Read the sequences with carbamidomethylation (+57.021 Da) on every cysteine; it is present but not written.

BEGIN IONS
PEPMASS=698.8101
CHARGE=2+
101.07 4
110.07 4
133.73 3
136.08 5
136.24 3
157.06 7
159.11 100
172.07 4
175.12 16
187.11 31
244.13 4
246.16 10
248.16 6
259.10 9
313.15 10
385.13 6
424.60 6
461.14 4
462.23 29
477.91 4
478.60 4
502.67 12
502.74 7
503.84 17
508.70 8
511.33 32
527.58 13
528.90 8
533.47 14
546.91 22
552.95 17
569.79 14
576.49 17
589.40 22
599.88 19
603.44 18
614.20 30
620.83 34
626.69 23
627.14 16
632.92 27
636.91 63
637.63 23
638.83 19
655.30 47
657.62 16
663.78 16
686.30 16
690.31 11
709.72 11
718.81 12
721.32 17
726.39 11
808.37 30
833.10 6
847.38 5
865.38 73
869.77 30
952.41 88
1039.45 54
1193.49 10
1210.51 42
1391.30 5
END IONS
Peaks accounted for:
159.11,a2
172.07,GN internal
175.12,y1
187.11,b2
244.13,b3
246.16,y2
259.10,GNS internal
462.23,y4
655.30,y13++
721.32,y6
808.37,y7
847.38,y8-H2O
865.38,y8
952.41,y9
1039.45,y10
1193.49,y12-NH3
1210.51,y12
Candidates, best first: {"SVGNSSGSCVSEAR": 0.99}
Theoretical neutral mass: 1395.6049 Da
Share of listed intensity explained: 45%
Cleavages seen: 11 of 13
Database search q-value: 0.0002
Order not fixed by the main ion series: C9-V10, S11-E12

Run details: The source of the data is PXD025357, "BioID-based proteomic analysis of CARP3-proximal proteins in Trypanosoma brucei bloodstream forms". Organism of origin: Trypanosoma brucei. The sample: material: cells; time: bloodstream form. Cleaved with trypsin. Which instrument? Q Exactive. Fragment peaks have been charge-reduced to 1+ wherever their charge could be determined.